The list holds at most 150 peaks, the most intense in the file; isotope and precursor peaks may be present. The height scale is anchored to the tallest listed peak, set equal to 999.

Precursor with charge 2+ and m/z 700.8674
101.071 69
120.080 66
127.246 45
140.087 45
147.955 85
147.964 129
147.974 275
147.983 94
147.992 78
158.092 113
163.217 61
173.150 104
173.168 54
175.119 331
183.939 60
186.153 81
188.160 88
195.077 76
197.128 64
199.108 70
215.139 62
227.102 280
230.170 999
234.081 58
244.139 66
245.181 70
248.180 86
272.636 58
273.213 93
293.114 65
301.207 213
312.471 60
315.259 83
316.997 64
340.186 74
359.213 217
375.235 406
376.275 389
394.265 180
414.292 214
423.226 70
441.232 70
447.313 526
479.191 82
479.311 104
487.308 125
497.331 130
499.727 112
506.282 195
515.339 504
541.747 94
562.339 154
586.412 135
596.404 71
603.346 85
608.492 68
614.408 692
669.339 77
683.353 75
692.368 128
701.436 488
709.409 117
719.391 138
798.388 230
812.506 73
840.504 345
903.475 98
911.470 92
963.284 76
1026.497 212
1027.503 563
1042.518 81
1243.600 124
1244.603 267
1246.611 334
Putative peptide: [+229.1629]-EFYELDLSR (confidence 0.99)
Theoretical neutral mass: 1399.7186 Da
Bond coverage: 7 of 8
Peaks accounted for: 175.119: y1; 375.235: y3; 603.346: y5; 1042.518: y8; 359.213: b1; 506.282: b2; 669.339: b3; 798.388: b4; 911.470: b5; 1026.497: b6; 158.092: y1-NH3; 244.139: y2-H2O; 120.080: immonium F; 230.170: intact tag

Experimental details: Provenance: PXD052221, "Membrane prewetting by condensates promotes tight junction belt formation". The sample material stems from Canis lupus familiaris. Proteolysis: trypsin. What were the spectra measured on? Orbitrap Fusion Lumos.